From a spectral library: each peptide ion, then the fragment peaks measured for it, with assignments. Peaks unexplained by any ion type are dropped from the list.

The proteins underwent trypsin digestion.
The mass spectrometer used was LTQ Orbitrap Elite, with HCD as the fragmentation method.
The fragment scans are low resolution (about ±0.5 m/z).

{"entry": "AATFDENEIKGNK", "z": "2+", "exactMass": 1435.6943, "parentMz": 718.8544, "mz_values": [129.09, 143.07, 147.14, 226.12, 244.20, 261.14, 318.20, 428.36, 429.28, 446.33, 447.35, 466.24, 488.28, 506.28, 523.96, 542.33, 559.33, 597.51, 617.30, 635.25, 648.04, 683.60, 688.38, 710.21, 802.48, 803.49, 913.49, 914.49, 931.52, 932.55, 1046.56, 1047.57, 1193.64, 1194.63, 1294.67, 1295.77], "intensity_values": [575, 531, 187, 477, 965, 197, 803, 141, 207, 793, 206, 136, 339, 176, 376, 146, 444, 874, 153, 208, 994, 514, 174, 436, 483, 283, 141, 194, 428, 221, 999, 786, 772, 214, 169, 168], "ann": ["y1-18", "b2", "y1", "b3-18", "b3", "y2", "y3", "y4-18", "y4-17", "y4", "y4 13C", "y8^2", "b5-18", "b5", "y9^2", "y5-17", "y5", "y10^2", "b6-18", "b6", "y11^2", "y12^2", "y6", "p-18^2", "y7", "y7 13C", "y8-18", "y8-17", "y8", "y8 13C", "y9", "y9 13C", "y10", "y10 13C", "y11", "y11 13C"]}
ID confidence: 99%

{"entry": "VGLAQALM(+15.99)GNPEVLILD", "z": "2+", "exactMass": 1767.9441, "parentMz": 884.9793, "mz_values": [247.14, 441.24, 469.26, 473.24, 653.38, 654.28, 800.48, 840.41, 857.37, 954.46, 971.59, 972.55, 1180.68, 1197.68, 1198.62, 1279.75, 1296.77, 1297.69, 1409.81, 1410.80], "intensity_values": [416, 135, 256, 100, 272, 107, 186, 93, 104, 117, 999, 482, 130, 863, 333, 104, 381, 298, 97, 160], "ann": ["y2", "a5", "b5", "y4", "b7", "b7 13C", "b8", "b9-17", "b9", "b10-17", "b10", "b10 13C", "b12-17", "b12", "b12 13C", "b13-17", "b13", "b13 13C", "b14", "y13-18"]}
ID confidence: 99%

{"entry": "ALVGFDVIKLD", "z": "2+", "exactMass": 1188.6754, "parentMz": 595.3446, "mz_values": [120.12, 157.10, 185.15, 247.10, 341.18, 375.27, 488.32, 586.54, 603.30, 702.50, 849.52, 906.56, 907.53, 1005.69, 1006.54], "intensity_values": [306, 810, 999, 119, 176, 537, 238, 135, 111, 233, 139, 579, 194, 313, 117], "ann": ["imm F", "a2", "b2", "y2", "b4", "y3", "y4 or b5", "p-18^2", "b6", "y6 or b7", "y7", "y8", "y8 13C", "y9", "y9 13C"]}
ID confidence: 99%